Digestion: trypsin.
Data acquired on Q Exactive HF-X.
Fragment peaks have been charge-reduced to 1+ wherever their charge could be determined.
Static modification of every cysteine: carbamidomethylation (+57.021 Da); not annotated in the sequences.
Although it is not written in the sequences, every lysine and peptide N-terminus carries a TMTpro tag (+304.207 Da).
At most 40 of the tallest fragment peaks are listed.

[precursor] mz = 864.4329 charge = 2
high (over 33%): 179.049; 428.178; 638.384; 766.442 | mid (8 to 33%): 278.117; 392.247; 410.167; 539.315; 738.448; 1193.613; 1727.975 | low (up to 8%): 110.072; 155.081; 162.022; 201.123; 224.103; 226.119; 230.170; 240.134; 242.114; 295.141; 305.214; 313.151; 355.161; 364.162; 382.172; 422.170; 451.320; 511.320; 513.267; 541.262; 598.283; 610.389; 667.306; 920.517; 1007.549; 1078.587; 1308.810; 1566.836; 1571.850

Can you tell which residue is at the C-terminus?
C = cysteine.

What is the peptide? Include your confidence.
SFVQPGSADIGSVC - very strong

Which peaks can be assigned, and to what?
b4 at 766.442, y1 at 179.049, b3 at 638.384, int(PGSAD) at 428.178, b2 at 539.315, y2 at 278.117, b9 at 1193.613, a4 at 738.448, b1 at 392.247, a3 at 610.389, int(PGS) at 242.114, b7 at 1007.549, int(QP) at 226.119, b6 at 920.517, cleaved tag at 305.214, int(PGS-H2O) at 224.103, int(PG) at 155.081, a2 at 511.320, int(PGSA) at 313.151, int(PGSADI) at 541.262, y4 at 422.170, b8 at 1078.587

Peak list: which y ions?
y1, y2 and y4.

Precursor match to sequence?
The expected m/z is 864.4333, making the error -0.5 ppm.

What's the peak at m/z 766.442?
The peak at m/z 766.442 is assigned to b4, which represents the first 4 residues (SFVQ), charge 1+.